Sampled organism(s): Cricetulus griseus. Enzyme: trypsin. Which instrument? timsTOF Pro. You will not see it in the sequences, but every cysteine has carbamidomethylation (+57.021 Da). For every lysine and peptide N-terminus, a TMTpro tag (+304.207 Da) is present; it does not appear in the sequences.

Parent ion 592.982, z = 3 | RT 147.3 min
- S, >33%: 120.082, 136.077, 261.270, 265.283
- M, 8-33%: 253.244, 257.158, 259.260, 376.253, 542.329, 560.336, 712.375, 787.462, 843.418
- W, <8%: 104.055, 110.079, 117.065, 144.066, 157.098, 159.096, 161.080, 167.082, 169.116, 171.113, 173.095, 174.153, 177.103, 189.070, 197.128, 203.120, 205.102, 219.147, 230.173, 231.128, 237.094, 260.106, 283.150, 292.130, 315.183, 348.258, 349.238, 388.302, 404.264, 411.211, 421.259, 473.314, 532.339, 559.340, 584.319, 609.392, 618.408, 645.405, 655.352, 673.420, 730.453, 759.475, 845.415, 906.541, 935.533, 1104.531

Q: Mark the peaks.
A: imm(F) (120.082), imm(Y) (136.077), y2-NH3 (257.158), y6 (712.375), b3 (560.336), b1 (376.253), y7 (843.418), b6 (787.462), b3-H2O (542.329), int(MG) (189.070), imm(M) (104.055), a1 (348.258), y4 (584.319), y5 (655.352), a3 (532.339), b4 (673.420), int(GAY) (292.130), int(MGA) (260.106), y10 (1104.531), int(LG) (171.113), y3 (421.259)

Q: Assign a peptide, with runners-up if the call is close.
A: APSLGGFMGAYFVR - 0.99

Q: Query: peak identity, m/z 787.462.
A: The signal at m/z 787.462 is annotated b6: the first 6 residues (APSLGG), charge 1+.

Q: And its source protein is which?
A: Translocator protein (Tspo, G3HXT9), residues 14 to 27.